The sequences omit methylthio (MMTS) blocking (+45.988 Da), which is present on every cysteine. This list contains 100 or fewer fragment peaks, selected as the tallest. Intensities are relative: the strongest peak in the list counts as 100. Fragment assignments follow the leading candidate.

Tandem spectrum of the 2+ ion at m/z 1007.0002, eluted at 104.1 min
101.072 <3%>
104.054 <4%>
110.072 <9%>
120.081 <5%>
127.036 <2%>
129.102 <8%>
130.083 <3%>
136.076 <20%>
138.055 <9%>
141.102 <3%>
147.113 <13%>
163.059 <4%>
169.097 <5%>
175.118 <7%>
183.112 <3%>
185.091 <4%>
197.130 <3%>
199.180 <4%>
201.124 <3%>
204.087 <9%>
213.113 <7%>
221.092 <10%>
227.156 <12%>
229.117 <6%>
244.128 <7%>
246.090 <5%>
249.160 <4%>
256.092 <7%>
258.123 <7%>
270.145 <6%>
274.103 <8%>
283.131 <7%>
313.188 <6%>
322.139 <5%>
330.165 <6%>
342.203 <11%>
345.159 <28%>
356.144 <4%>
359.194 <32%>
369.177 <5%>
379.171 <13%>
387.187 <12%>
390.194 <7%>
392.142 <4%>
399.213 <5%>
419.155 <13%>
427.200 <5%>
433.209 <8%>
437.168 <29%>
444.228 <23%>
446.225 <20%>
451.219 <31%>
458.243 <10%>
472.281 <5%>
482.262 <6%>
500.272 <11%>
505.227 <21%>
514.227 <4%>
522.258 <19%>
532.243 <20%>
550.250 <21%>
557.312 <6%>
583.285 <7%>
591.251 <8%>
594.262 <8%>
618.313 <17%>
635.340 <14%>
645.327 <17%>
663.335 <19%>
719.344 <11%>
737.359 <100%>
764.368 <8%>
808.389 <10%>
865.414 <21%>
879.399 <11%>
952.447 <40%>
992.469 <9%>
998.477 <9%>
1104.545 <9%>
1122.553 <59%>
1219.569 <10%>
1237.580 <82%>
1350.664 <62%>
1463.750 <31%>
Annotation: y(1) +K at 147.113 | y(3) +PD at 359.194 | y(4) +S at 446.225 | y(5) +H at 583.285 | y(7) +PG at 737.359 | y(8) +A at 808.389 | y(9) +G at 865.414 | y(10) +S at 952.447 | y(12) +GL at 1122.553 | y(13) +D at 1237.580 | y(14) +I at 1350.664 | y(15) +L at 1463.750 | b(2) +YG at 221.092 | b(3) +T at 322.139 | b(4) +D at 437.168 | b(5) +L at 550.250 | b(6) +L at 663.335 | y(1)-H2O at 129.102 | y(2)-H2O at 244.128 | y(7)-H2O at 719.344 | y(12)-H2O at 1104.545 | y(13)-H2O at 1219.569 | b(4)-H2O at 419.155 | b(5)-H2O at 532.243 | b(6)-H2O at 645.327 | a(5) at 522.258 | a(6) at 635.340 | parent-NH3++ at 998.477 | AP-CO internal at 141.102 | AP internal at 169.097 | LS-H2O internal at 183.112 | SP internal at 185.091 | LS internal at 201.124 | DL internal at 229.117 | GTD-H2O internal at 256.092 | GTD internal at 274.103 | TDL internal at 330.165 | DLL internal at 342.203 | PGHS internal at 379.171 | GTDL internal at 387.187 | PGHSPD internal at 591.251 | H immonium at 110.072 | Y immonium at 136.076
First choice: YGTDLLIDGLSGAPGHSPDK
Conf.: almost certain
Modified residues: none
Explained intensity: 71%
Cleavages seen: 15 of 19
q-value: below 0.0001
Protein match: ADP-ribosylation factor GTPase-activating protein 2 (ARFGAP2, A0A1D5PQF9)
Protein positions: 130-149
Organism: Gallus gallus
Measured neutral mass: 2011.986 Da
Residues whose order the peaks leave open: Y1-G2, G9-L10, P14-G15, P18-D19

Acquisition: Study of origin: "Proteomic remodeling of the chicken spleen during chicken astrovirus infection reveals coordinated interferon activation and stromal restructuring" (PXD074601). The sample was obtained from Gallus gallus. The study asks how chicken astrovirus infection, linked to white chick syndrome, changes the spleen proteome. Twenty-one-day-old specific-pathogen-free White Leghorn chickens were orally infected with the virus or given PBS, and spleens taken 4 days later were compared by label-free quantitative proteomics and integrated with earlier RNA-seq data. Sample details: strain: specific-pathogen-free White Leghorn; material: spleen; time: 4 days post-infection. enzyme=trypsin. Measurements were performed with Q Exactive as the instrument.